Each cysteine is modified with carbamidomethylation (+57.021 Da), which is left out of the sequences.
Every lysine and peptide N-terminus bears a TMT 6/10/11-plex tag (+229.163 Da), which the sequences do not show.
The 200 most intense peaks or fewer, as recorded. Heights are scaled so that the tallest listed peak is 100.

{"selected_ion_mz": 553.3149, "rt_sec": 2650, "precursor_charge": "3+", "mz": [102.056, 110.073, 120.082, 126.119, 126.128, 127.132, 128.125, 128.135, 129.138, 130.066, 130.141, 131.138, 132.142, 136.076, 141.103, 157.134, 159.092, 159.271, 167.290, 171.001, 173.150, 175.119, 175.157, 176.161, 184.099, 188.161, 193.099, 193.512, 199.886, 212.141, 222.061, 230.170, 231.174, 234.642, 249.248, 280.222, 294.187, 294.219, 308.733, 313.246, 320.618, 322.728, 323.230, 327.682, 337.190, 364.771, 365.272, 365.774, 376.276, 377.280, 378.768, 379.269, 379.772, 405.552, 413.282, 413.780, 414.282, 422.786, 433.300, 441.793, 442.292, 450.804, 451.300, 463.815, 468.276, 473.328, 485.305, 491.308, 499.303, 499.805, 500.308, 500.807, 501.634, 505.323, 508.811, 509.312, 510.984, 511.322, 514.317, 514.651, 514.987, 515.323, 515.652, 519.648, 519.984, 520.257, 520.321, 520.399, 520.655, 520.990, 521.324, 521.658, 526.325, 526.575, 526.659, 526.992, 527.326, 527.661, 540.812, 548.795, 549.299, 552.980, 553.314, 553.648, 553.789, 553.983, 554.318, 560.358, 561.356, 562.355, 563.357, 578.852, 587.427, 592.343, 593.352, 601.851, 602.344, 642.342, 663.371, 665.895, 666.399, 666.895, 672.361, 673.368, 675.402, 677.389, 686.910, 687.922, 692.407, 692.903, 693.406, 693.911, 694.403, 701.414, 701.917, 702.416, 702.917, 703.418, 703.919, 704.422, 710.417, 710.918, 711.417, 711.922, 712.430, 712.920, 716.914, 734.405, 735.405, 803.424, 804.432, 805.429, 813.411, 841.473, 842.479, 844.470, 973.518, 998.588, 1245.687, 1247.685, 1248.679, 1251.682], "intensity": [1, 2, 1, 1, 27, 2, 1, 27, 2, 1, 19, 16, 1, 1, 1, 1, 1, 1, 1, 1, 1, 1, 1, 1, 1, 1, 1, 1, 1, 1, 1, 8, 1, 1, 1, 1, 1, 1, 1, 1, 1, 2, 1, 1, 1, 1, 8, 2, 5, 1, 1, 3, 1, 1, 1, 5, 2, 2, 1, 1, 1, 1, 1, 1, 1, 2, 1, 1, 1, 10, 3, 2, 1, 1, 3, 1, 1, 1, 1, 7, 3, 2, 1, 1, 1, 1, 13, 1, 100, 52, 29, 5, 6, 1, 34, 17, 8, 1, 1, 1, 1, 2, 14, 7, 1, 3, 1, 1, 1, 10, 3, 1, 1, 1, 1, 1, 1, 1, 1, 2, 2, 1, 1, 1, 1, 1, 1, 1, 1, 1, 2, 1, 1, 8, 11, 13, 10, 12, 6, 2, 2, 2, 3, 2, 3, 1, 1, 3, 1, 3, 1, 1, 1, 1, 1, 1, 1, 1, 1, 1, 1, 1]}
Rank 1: KGIS[Phospho]GDWK, probability 99%
Mods: phosphorylation on S4
Formula: C64[13C]12H124N14[15N]3O21P
Precursor error: +1.2 ppm
Intensity explained: 61%
Backbone bonds with an ion: 7 of 7
Order taken from the database: none
Annotated peaks: 126.119 [reporter]; 126.128 [reporter]; 127.132 [reporter]; 128.125 [reporter]; 128.135 [reporter]; 129.138 [reporter]; 130.141 [reporter]; 131.138 [reporter]; 132.142 [reporter iso1]; 159.092 [imm. W]; 230.170 [intact tag]; 231.174 [intact tag iso1]; 294.219 [b1++]; 322.728 [b2++]; 323.230 [b2++ iso1]; 376.276 [y1+]; 377.280 [y1+ iso1]; 379.269 [b3++]; 379.772 [b3++ iso1]; 413.780 [b4-H3PO4++]; 414.282 [b4-H3PO4++ iso1]; 442.292 [b5-H3PO4++]; 499.805 [b6-H3PO4++]; 500.308 [b6-H3PO4++ iso1]; 500.807 [b6-H3PO4++ iso2]; 520.655 [p-H3PO4+++]; 520.990 [p-H3PO4+++ iso1]; 521.324 [p-H3PO4+++ iso2]; 521.658 [p-H3PO4+++ iso3]; 548.795 [b6++]; 549.299 [b6++ iso1]; 553.314 [p+++]; 553.648 [p+++ iso1]; 553.983 [p+++ iso2]; 554.318 [p+++ iso3]; 562.355 [y2+]; 563.357 [y2+ iso1]; 587.427 [b1+]; 677.389 [y3+]; 734.405 [y4+]; 735.405 [y4+ iso1]; 803.424 [y5-H3PO4+]; 804.432 [y5-H3PO4+ iso1]; 805.429 [y5-H3PO4+ iso2]; 973.518 [y7-H3PO4+]; 998.588 [b6-H3PO4+]

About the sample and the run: Organism(s): Mus musculus. The sample: material: liver; extract: phosphopeptides (IMAC enrichment). The peptides come from proteins digested with trypsin. Instrument = Q Exactive Plus; fragmentation = HCD.